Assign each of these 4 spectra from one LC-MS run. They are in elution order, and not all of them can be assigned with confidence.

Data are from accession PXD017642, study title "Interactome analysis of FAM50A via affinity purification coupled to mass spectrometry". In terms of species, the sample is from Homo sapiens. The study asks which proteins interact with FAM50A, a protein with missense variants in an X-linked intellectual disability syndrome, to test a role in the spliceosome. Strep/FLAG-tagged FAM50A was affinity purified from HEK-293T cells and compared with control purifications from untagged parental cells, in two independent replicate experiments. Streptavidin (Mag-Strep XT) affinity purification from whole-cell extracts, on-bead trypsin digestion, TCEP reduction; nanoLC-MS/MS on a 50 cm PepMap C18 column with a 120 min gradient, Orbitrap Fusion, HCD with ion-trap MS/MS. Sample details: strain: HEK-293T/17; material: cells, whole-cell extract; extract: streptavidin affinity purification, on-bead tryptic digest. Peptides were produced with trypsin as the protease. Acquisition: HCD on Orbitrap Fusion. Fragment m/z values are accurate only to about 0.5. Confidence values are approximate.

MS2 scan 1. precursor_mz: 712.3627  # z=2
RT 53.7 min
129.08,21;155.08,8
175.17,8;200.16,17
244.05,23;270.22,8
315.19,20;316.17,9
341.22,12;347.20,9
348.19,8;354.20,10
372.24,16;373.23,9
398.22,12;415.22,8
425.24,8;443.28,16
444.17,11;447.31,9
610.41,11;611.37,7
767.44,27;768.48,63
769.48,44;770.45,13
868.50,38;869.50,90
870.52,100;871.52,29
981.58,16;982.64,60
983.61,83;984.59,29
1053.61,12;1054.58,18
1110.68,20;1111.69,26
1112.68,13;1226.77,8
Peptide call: GSEGTPDSLHKAPK
Estimated probability: 0.25
Runners-up: QLEDPGAGTPSPVR 0.15
More than one peptide fits the precursor and some of the fragments.
Peak annotations (top candidate): 129.08 is y(1)-H2O, 244.05 is y(2), 315.19 is y(3), 425.24 is y(4)-H2O, 443.28 is y(4), 981.58 is b(10)

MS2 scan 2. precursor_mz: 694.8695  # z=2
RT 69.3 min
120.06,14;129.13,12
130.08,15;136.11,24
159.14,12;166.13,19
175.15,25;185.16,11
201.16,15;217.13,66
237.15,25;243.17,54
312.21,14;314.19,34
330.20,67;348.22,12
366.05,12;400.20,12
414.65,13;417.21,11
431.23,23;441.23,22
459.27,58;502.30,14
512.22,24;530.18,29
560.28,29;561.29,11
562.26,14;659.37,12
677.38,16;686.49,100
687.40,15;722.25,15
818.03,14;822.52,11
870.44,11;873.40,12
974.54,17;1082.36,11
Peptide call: no peptide assigned

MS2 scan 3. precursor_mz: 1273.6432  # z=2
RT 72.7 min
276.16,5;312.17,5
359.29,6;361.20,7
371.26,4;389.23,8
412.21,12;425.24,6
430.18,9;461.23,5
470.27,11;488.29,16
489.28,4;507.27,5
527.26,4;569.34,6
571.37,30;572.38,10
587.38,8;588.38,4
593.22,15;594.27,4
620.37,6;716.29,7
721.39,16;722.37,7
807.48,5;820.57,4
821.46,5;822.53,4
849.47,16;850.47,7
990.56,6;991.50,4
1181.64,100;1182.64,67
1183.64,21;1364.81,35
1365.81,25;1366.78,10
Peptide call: none found

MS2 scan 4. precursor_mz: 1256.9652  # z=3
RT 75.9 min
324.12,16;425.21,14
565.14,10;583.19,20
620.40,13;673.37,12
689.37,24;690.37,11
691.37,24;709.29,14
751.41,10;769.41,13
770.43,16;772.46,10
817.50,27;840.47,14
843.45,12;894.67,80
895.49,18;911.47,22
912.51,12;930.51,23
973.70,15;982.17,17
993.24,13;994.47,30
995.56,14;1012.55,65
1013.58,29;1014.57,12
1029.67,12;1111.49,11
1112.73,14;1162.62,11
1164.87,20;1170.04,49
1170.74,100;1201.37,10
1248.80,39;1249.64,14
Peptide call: no confident match